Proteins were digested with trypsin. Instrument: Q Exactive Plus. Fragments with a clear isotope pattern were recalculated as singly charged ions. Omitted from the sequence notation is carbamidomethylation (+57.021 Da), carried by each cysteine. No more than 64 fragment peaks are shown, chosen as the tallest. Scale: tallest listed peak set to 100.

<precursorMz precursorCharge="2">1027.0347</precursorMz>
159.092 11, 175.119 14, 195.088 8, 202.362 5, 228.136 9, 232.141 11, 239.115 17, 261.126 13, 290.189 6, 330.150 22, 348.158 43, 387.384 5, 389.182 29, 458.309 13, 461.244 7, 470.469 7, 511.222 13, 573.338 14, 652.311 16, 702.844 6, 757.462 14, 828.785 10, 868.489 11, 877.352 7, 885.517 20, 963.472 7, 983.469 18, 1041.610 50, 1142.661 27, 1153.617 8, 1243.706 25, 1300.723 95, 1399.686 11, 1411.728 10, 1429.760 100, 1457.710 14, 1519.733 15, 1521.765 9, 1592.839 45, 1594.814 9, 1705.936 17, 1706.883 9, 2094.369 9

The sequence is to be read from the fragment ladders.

The precursor at m/z 1027.0347 with charge 2+ has a neutral mass of 2052.055 Da.

In the y series, reading runs from the C-terminus and begins at water plus a proton (19.018):
y1 175.119: +156.101 = R
y2 232.141: +57.022 = G
y4 458.309: +226.168 = tentatively L/I + L/I
y5 573.338: +115.029 = D
y7 757.462: +184.124 = a gap, perhaps A + L/I
y8 885.517: +128.055 = Q
y? 1041.610: +156.093 = a gap, perhaps R, or G + V
y? 1142.661: +101.051 = T
y? 1243.706: +101.045 = T
y? 1300.723: +57.017 = G
y? 1429.760: +129.037 = E
y? 1592.839: +163.079 = Y
y? 1705.936: +113.097 = L/I
Subtracting the last y ion from MH+: 347.13 = a gap (residues unknown)

We read the b series from the N-terminus, starting from a proton (1.007):
b? 348.158: +347.151 = a gap (residues unknown)
b? 461.244: +113.086 = L/I

Reading, N- to C-terminus: [347.151]LYEGTT[156.093]Q[184.124]D[226.168]GR (unresolved stretches are given as masses). L stands for leucine or isoleucine, which have the same mass.

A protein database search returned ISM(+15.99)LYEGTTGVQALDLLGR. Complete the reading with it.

347.151 = ISM(+15.99) (calculated 347.151)
156.093 = GV (calculated 156.090)
184.124 = AL (calculated 184.121)
226.168 = LL (calculated 226.168)
The whole peptide comes to 2052.056 Da, against 2052.055 measured.

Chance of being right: 99%
Peak labels: y1 (175.119), int(VQ) (228.136), y2 (232.141), int(M(+15.99)L) (261.126), b3-H2O (330.150), b3 (348.158), y4 (458.309), b4 (461.244), int(SM(+15.99)LY) (511.222), y5 (573.338), y7 (757.462), y8-NH3 (868.489), y8 (885.517), y10 (1041.610), y11 (1142.661), y12 (1243.706), y13 (1300.723), y14 (1429.760), y15 (1592.839), y16 (1705.936)